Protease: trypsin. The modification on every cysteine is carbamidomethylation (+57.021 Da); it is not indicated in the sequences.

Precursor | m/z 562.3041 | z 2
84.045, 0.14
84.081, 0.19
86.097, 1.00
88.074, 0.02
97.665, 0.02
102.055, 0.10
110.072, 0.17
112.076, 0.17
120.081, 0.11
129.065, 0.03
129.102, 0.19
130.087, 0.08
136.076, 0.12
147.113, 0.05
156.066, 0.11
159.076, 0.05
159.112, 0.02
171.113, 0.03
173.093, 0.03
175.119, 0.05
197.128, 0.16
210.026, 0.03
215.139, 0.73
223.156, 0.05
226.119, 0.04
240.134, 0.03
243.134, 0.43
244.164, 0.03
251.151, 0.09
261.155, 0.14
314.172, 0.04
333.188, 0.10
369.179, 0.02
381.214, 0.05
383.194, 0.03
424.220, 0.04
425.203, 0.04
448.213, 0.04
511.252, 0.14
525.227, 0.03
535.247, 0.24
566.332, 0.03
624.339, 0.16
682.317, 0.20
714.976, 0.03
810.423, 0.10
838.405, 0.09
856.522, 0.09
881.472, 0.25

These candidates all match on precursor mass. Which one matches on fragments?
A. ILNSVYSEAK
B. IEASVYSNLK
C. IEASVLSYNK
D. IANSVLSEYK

C, which is IEASVLSYNK. Per candidate, the matched b and y ions number 1 for A, 6 for B, 8 for C and 1 for D.

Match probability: 99%
Fragment matches: 84.045 (E-H2O immonium), 84.081 (K-NH3 immonium), 86.097 (L/I immonium), 102.055 (E immonium), 129.102 (y1-H2O), 130.087 (y1-NH3), 136.076 (Y immonium), 147.113 (y1), 159.076 (int AS), 215.139 (a2), 243.134 (b2), 261.155 (y2), 314.172 (b3), 383.194 (b4-H2O), 424.220 (y3), 511.252 (y4), 624.339 (y5), 881.472 (y8)